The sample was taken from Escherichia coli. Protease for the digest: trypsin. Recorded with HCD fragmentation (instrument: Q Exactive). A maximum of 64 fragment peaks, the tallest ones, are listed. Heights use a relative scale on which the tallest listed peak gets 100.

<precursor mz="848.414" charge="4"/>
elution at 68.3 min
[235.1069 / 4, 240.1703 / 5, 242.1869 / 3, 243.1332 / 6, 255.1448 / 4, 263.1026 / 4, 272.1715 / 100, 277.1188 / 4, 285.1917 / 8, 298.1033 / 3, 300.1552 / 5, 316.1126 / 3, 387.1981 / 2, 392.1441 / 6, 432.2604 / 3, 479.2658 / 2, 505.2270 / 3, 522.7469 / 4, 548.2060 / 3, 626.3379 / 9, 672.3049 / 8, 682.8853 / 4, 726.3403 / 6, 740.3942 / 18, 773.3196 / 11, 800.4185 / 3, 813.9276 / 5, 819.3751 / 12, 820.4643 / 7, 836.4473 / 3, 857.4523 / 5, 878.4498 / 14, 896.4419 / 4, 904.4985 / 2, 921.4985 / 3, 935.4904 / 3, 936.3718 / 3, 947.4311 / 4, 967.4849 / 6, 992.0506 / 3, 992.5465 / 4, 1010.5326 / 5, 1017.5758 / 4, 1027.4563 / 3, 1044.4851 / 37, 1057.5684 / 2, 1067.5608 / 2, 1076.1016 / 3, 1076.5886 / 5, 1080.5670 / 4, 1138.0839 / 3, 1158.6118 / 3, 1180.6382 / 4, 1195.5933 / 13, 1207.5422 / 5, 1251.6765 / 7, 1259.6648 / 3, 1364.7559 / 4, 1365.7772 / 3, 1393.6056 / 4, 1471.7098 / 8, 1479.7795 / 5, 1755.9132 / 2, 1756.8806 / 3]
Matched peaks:
* 235.1069 = int DF-CO
* 243.1332 = int EI
* 255.1448 = y2-NH3
* 263.1026 = int DF
* 272.1715 = y2
* 277.1188 = int FE
* 285.1917 = b2
* 298.1033 = int EGE-H2O
* 300.1552 = int AID
* 316.1126 = int EGE
* 387.1981 = y3
* 392.1441 = int DFE
* 505.2270 = int IDFE
* 522.7469 = y9^2
* 626.3379 = b11^2
* 672.3049 = y6
* 682.8853 = b12^2
* 726.3403 = int PIRDED
* 740.3942 = b13^2
* 813.9276 = b14^2
* 819.3751 = y7
* 878.4498 = b15^2
* 947.4311 = y8
* 1010.5326 = b8
* 1027.4563 = y9-NH3
* 1044.4851 = y9
* 1180.6382 = b10
* 1207.5422 = y10
* 1251.6765 = b11
* 1364.7559 = b12
* 1393.6056 = y12
* 1479.7795 = b13
Hits:
- [Carbamidomethyl]-VKPIRDEDGLAIDFEIEGEYPQFGNNDPR, 65%
- VK[Carbamidomethyl]PIRDEDGLAIDFEIEGEYPQFGNNDPR, 10%
These differ only in where the modification sits.